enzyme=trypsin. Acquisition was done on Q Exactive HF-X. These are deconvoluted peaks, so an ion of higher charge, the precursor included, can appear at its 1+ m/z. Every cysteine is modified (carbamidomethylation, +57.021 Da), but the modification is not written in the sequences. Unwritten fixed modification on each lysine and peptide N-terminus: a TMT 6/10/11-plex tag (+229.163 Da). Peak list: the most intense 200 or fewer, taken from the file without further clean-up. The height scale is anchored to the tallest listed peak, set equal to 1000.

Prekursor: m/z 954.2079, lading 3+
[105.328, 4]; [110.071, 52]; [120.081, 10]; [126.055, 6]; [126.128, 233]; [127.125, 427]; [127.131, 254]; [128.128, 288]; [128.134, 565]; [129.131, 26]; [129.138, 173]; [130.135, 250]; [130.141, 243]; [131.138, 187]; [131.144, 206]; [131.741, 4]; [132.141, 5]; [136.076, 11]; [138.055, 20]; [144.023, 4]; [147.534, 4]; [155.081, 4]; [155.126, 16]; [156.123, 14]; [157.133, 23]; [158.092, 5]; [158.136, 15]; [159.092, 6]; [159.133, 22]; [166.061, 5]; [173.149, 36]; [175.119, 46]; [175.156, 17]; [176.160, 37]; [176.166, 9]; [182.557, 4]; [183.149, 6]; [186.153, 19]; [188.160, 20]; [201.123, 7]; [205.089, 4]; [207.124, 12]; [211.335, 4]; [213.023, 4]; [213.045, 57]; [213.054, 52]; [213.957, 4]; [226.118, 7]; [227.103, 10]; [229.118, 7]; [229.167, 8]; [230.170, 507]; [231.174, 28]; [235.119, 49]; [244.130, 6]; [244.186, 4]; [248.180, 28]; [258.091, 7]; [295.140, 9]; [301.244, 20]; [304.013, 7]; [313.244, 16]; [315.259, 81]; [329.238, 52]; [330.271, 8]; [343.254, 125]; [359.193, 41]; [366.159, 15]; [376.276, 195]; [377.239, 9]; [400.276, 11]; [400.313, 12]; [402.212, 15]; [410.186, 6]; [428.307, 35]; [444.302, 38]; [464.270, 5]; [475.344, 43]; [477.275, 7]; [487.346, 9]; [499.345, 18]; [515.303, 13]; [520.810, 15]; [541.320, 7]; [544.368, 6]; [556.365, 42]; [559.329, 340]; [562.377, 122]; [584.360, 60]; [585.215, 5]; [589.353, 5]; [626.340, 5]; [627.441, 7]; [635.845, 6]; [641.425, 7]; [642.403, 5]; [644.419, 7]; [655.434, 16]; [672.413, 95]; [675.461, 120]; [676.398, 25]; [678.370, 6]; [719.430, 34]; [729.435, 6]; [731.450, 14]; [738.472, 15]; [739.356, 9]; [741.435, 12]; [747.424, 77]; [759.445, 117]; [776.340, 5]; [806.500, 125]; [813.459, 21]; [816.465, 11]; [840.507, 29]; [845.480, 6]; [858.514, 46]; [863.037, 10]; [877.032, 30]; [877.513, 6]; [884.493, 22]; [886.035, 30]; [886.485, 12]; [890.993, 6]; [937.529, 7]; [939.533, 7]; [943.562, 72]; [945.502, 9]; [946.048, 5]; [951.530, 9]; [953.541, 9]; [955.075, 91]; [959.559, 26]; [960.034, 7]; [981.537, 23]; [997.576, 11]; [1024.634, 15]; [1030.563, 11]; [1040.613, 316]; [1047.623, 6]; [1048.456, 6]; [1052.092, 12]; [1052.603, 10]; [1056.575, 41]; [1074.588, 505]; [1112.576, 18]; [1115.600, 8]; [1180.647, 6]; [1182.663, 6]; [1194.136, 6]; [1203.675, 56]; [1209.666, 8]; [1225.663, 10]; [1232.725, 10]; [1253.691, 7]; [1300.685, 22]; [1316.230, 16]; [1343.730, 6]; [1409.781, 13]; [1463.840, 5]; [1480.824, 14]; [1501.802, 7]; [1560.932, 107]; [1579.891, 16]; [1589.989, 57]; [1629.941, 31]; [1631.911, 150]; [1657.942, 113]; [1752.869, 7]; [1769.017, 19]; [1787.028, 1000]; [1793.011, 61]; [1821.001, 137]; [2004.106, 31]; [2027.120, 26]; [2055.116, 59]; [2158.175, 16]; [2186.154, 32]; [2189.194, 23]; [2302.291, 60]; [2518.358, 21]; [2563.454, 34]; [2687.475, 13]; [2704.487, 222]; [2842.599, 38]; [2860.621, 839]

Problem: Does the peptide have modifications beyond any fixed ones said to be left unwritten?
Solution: No reportable modification.

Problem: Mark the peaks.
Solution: 1787.028 y11+; 2860.621 precursor+; 128.134 reporter ion; 230.170 whole tag; 1074.588 b8+; 127.125 reporter ion; 559.329 b3+; 1040.613 y7+; 128.128 reporter ion; 127.131 reporter ion; 130.135 reporter ion; 130.141 reporter ion; 126.128 reporter ion; 131.144 reporter ion; 376.276 y1+; 131.138 reporter ion; 129.138 reporter ion; 1821.001 b12+; 806.500 y5+; 343.254 b1+; 562.377 y3+; 675.461 y4+; 759.445 b5+; 1657.942 b11+; 1560.932 y9+; 672.413 b4+; 315.259 a1+; 747.424 internal-PEKY; 943.562 y6+; 1793.011 a12+; 584.360 internal-PEK; 2302.291 y16+; 2055.116 b14+; 1203.675 y8+; 110.071 H immonium; 235.119 internal-PH; 858.514 b6+; 475.344 y2+; 1056.575 b8-H2O+; 444.302 b2+; 2186.154 b15+; 1629.941 a11+; 840.507 b6-H2O+; 231.174 whole tag isotope; 959.559 b7+; 2027.120 a14+; 129.131 reporter ion; 981.537 internal-PEKYPH; 2189.194 y15+; 1300.685 b10+; 2518.358 y18+; 1769.017 y11-H2O+; 2158.175 a15+; 366.159 internal-PHM; 520.810 y7++; 731.450 a5+; 741.435 b5-H2O+; 207.124 internal-PH-CO; 136.076 Y immonium; 227.103 internal-PE; 951.530 y12++; 201.123 internal-IS; 541.320 b3-H2O+; 229.118 internal-DI; 644.419 a4+; 544.368 y3-H2O+; 132.141 reporter ion isotope

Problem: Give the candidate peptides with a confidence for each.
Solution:
1) LTDISVTDPEKYPHMLSVK - 99%